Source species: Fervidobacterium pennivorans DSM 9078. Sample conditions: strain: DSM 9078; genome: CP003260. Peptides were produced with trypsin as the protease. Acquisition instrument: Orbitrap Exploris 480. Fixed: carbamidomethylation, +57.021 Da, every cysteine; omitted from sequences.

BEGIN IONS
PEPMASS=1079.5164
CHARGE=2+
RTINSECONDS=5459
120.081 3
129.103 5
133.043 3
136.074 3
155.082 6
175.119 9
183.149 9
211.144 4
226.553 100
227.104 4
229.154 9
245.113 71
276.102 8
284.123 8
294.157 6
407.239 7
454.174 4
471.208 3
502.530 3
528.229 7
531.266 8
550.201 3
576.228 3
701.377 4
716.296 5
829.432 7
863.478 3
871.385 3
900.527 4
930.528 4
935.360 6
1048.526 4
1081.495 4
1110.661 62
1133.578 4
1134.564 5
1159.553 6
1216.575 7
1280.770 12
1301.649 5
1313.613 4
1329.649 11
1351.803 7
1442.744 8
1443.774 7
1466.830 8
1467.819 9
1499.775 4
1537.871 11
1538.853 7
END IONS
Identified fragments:
ion	m/z
y(2)	245.113
y(4)	471.208
y(5)	528.229
y(7)	716.296
b(3)	294.157
b(4)	407.239
b(6)	701.377
b(7)	829.432
b(10)	1159.553
b(11)	1216.575
b(12)	1329.649
b(13)	1442.744
b(14)	1499.775
y(2)-H2O	227.104
a(2)	129.103
internal GPE	284.123
imm. F	120.081
Sequences that fit:
* GVHIFFQSENGIIGMGPEPE (confidence 0.99)
Elemental formula: C97H144N24O30S
Error: -0.9 ppm
Share of listed intensity explained: 33%
Taxon: Fervidobacterium pennivorans
Order taken from the database: G1-H3, S8-N10, P17-E18, P19-E20